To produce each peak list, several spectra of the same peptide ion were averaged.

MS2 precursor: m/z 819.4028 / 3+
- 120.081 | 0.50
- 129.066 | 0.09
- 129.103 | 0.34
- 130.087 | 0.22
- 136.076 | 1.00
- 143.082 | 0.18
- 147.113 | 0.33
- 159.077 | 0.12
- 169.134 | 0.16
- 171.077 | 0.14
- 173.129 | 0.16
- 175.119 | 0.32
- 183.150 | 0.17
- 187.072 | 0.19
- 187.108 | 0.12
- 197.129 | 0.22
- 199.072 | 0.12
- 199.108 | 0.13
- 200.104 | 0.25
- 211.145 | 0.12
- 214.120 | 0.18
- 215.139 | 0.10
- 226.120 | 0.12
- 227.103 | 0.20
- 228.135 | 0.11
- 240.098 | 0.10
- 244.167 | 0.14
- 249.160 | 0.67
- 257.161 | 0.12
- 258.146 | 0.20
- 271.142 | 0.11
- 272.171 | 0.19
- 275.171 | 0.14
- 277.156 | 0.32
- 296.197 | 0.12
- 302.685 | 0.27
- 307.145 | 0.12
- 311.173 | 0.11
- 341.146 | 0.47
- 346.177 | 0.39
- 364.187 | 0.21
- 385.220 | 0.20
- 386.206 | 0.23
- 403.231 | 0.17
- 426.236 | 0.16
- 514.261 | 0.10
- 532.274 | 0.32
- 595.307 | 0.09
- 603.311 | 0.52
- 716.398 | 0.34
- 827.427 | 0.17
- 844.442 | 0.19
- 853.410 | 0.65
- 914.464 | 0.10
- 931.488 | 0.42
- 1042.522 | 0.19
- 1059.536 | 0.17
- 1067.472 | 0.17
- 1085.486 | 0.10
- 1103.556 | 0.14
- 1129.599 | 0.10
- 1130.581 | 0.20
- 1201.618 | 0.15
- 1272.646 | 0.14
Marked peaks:
y1 +K	147.11
y2 +Q	275.17
y3 +Q	403.23
y4 +E	532.27
y5 +A	603.31
y6 +L	716.40
y7 +Q	844.44
y8 +S	931.49
y9 +Q	1059.54
y10 +A	1130.58
y11 +A	1201.62
y12 +A	1272.65
b2 +YL	277.16
b3 +S	364.19
b10	1085.49
y1-H2O	129.10
y1-NH3	130.09
y2-H2O	257.16
y2-NH3	258.15
y3-H2O	385.22
y3-NH3	386.21
y4-H2O	514.26
y7-NH3	827.43
y8-NH3	914.46
y9-NH3	1042.52
b3-H2O	346.18
b10-H2O	1067.47
a2	249.16
internal AA	143.08
internal SV	187.11
internal AQ	200.10
internal AAA	214.12
internal AAQ	271.14
F immonium	120.08
Y immonium	136.08
Putative peptide: YLSIFSDGDSVAAAQSQLAEQQK (0.99)
Formula: C106H166N28O39
Calculated monoisotopic mass: 2455.1867 Da
Explained intensity: 64%
Bonds covered: 15 of 22
Protein's organism: Escherichia coli

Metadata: The material is from Escherichia coli. Fragmentation: HCD.